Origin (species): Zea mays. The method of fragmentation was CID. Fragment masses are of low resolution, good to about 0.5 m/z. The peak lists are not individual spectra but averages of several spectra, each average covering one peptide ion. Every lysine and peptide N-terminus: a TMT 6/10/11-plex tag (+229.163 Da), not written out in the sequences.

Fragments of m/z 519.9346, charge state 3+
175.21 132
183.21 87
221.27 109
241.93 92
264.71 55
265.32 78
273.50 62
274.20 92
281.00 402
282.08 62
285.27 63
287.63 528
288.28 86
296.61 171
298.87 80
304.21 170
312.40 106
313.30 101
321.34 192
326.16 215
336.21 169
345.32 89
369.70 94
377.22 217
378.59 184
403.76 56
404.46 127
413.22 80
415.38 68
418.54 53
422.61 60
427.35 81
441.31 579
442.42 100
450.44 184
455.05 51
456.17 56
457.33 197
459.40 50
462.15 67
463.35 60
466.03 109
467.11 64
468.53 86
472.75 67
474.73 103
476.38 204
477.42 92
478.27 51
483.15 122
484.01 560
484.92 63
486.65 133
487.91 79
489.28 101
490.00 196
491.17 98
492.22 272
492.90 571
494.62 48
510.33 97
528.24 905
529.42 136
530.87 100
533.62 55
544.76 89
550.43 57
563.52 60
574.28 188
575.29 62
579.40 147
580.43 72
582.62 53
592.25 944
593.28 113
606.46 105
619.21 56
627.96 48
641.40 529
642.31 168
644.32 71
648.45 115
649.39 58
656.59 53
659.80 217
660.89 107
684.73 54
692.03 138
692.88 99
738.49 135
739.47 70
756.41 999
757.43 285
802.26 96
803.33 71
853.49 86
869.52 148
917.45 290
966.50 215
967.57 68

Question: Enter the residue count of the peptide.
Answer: Length: 11 residues.

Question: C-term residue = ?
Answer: It is arginine (R).

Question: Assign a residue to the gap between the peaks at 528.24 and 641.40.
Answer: For a gap of 113.16, the match is leucine or isoleucine (L/I), with residue mass 113.08.

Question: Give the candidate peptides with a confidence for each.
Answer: M(+15.99)QSPIDLSHER (0.99)

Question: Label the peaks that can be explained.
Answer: y1 at 175.21; y2 at 304.21; y3 at 441.31; y3++ at 221.27; y4 at 528.24; y4++ at 264.71; y5 at 641.40; y5++ at 321.34; y6 at 756.41; y7 at 869.52; y8 at 966.50; y8++ at 484.01; b1 at 377.22; b3 at 592.25; b6 at 917.45; b6++ at 459.40; b9++ at 627.96; b3-H2O at 574.28; b6-H2O++ at 450.44; y3 13C at 442.42; y4 13C at 529.42; b3 13C at 593.28; y5 13C at 642.31; y6 13C at 757.43; y8 13C at 967.57

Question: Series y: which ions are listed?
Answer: y1, y2, y3, y4, y5, y6, y7 and y8.

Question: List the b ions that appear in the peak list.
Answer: b1, b3, b6 and b9.